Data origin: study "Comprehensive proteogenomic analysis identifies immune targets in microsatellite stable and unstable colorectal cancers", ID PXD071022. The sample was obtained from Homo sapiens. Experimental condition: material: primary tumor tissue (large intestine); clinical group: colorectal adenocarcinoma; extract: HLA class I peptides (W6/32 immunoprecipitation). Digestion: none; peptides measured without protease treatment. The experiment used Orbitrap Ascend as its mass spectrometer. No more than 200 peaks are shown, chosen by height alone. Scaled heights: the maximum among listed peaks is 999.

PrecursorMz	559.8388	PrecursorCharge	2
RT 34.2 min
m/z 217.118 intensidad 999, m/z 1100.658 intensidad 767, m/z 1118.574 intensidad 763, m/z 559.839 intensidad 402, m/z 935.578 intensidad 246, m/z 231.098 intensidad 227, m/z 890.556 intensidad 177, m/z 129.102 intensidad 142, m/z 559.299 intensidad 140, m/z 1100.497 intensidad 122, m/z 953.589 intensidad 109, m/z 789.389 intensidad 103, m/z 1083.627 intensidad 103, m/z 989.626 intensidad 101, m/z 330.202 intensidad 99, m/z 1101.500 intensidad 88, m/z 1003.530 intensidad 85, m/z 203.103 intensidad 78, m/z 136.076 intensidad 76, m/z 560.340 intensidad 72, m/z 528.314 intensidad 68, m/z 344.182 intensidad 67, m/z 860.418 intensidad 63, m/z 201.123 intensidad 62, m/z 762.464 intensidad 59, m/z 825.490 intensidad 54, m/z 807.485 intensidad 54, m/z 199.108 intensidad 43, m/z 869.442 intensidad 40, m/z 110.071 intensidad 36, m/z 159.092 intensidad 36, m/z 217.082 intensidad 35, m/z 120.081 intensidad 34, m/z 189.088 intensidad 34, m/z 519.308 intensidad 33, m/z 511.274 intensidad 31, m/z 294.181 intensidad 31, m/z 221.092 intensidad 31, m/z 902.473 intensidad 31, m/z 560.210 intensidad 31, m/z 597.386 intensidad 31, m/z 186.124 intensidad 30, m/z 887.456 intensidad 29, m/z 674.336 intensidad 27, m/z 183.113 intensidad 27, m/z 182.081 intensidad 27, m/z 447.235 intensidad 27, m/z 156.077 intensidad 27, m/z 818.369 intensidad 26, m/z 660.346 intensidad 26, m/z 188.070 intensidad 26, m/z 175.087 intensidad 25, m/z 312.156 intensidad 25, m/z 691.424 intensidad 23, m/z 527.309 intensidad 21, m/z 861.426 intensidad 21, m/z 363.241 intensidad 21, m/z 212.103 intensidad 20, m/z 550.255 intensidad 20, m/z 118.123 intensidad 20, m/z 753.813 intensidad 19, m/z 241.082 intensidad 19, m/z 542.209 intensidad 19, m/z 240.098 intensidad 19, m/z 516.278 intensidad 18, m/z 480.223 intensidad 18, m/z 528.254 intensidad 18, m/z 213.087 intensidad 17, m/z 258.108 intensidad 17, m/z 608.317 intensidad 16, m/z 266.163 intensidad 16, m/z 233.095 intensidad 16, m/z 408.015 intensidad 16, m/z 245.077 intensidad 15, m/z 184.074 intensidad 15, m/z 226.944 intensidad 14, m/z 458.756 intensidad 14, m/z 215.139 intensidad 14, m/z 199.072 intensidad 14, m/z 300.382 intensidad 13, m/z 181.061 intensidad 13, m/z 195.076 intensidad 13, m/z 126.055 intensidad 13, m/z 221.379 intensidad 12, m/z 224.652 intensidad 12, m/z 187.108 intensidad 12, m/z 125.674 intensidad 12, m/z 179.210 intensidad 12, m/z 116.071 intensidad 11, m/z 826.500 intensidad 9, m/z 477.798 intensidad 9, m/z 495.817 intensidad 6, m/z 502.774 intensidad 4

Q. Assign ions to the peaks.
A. Imm-F = 120.081; a2 = 201.123; y2 = 294.181; p++ = 559.839; p++ 13C = 560.340; y5 = 691.424; y6 = 762.464; b7-H2O = 807.485; b7 = 825.490; b7 13C = 826.500; y7 = 890.556; b8-H2O = 935.578; b8 = 953.589; y8 = 989.626

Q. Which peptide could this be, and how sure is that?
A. EVKARLQKF (prob. 99%)

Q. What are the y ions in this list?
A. y2, y5, y6, y7 and y8.

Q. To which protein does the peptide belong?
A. E3 ubiquitin-protein ligase CBL (CBL, P22681), residues 276 to 284.

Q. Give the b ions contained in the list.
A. b7 and b8.

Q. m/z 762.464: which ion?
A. It is y6 at m/z 762.464: the last 6 residues (ARLQKF), charge 1+.